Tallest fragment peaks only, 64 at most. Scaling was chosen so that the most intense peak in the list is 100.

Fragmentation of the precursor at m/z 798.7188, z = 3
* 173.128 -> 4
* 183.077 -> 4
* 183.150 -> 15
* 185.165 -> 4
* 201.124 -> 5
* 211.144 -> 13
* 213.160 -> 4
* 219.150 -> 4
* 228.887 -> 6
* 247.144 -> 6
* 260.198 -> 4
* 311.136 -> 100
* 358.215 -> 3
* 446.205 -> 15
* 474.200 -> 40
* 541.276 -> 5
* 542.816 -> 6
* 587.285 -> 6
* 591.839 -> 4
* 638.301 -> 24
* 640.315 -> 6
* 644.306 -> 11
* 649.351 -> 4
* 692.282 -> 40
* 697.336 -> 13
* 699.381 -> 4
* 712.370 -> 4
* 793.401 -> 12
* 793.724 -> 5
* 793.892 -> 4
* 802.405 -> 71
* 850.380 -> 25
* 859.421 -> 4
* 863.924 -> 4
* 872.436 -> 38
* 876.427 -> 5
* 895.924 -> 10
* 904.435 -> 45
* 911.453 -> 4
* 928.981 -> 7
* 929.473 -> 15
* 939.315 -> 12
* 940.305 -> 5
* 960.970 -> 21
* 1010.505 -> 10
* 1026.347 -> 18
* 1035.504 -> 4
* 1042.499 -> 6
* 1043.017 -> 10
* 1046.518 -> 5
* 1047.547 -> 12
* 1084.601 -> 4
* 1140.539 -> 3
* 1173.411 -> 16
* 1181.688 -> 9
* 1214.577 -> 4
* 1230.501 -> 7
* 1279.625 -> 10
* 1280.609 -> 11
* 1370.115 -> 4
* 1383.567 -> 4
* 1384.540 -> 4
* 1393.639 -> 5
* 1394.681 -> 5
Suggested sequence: (-17.03)-QAQYLGM(+15.99)PINGPFKPDHYRY, 99%
Monoisotopic mass: 2393.1263 Da | Precursor mass error: +3.5 ppm | Intensity explained: 64% | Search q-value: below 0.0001 | Observed mass: 2393.135 Da | Residues the ladder does not order: Q1-A2, P8-I9, G11-K14, P15-D16, H17-Y20
Peak identities:
y4: 638.301
y6: 850.380
y10: 1279.625
y10^2: 640.315
y11^2: 697.336
y13^2: 802.405
y15^2: 904.435
y16^2: 960.970
y17^2: 1042.499
b2: 183.077
b3: 311.136
b4: 474.200
b5: 587.285
b6: 644.306
y13-18^2: 793.401
y13-17^2: 793.892
y15-64^2: 872.436
y15-17^2: 895.924
y16-64^2: 928.981
y17-64^2: 1010.505
a4: 446.205
PI-28 internal: 183.150
PI internal: 211.144

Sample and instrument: The sample was sourced from Mus musculus. Recorded for this sample: material: primary hepatocytes; genotype: liver-specific Cluh knockout. enzyme=trypsin. How were the spectra acquired? On Q Exactive, using HCD.